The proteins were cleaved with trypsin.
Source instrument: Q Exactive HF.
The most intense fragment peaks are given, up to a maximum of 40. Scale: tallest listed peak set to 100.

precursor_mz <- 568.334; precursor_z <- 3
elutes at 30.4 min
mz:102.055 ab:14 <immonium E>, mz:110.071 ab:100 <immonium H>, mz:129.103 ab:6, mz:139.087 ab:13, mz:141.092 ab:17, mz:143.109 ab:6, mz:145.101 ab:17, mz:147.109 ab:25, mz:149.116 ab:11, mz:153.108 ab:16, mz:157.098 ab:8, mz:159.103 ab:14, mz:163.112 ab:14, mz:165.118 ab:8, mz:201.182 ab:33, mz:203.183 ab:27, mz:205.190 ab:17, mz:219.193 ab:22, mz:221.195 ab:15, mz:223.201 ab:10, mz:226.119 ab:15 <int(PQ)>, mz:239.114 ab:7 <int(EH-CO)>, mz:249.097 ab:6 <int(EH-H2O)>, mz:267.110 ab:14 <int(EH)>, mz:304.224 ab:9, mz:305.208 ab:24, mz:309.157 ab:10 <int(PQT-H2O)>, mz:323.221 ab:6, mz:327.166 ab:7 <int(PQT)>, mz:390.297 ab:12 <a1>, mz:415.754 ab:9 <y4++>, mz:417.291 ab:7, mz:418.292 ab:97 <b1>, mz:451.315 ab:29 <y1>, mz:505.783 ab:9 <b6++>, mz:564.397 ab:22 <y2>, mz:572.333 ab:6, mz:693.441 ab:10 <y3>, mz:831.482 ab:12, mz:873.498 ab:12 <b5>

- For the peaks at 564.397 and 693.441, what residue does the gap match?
  That is a gap of 129.044, so it matches glutamate (E) (residue mass 129.043).

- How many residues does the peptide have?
  9 residues in total.

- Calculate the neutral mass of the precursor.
  1701.980 Da, calculated as (m/z − 1.00728) × 3.

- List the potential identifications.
  #1 [iTRAQ8plex]-LPQTEHELK[iTRAQ8plex], firm, 99%